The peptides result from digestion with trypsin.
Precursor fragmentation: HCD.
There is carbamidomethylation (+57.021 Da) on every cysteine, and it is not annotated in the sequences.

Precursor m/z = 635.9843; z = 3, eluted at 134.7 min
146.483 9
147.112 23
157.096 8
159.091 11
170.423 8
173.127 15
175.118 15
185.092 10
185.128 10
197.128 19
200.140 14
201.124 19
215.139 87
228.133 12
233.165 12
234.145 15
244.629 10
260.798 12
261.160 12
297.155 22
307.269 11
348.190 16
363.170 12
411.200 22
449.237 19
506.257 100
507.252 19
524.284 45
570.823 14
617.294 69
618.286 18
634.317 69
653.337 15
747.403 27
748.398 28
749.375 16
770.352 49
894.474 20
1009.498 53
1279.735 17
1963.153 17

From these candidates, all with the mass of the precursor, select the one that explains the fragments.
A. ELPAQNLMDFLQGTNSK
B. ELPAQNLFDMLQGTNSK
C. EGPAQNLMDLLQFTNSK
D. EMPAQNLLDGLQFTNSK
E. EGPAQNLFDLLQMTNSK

Answer: A
Ion matches (b and y): 10 for A, 8 for B, 4 for C, 6 for D and 4 for E.

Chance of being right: 99%
Ion assignments:
- 506.257: y5
- 215.139: a2
- 617.294: y6-NH3
- 634.317: y6
- 1009.498: y9
- 524.284: internal PAQNL
- 748.398: b7-H2O
- 747.403: y7
- 147.112: y1
- 411.200: internal PAQN
- 297.155: internal PAQ
- 894.474: y8
- 449.237: y4
- 348.190: y3
- 749.375: b7-NH3
- 653.337: b6
- 234.145: y2
- 200.140: internal NL-CO
- 233.165: internal FL-CO
- 228.133: internal NL
- 261.160: internal FL
- 244.629: y5-H2O^2